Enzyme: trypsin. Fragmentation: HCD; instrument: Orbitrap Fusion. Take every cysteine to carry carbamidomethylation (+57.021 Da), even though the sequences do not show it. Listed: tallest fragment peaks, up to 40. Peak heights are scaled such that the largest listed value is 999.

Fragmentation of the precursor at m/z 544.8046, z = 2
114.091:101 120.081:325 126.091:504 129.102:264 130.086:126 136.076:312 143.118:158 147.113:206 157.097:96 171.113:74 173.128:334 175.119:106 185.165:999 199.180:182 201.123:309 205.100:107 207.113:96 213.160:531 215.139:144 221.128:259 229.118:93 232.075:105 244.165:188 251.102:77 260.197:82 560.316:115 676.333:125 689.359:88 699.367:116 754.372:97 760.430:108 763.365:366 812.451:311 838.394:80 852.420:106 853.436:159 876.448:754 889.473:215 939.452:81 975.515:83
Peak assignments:
- y1 +K, 147.11
- y2 +P, 244.17
- y6, 676.33
- y7 +S, 763.37
- y8 +L, 876.45
- y9 +V, 975.52
- b2 +IV, 213.16
- y1-H2O, 129.10
- y1-NH3, 130.09
- y7-CH4SO, 699.37
- y8-CH4SO, 812.45
- a2, 185.17
Peptide call: IVLSGM[+15.9949]VEPK - 99%
Modifications: oxidation on M6 | Elemental formula: C48H85N11O15S | Calculated monoisotopic mass: 1087.5947 Da | Share of listed intensity explained: 47% | Bonds covered: 6 of 9 | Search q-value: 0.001 | Residues the ladder does not order: G5-E8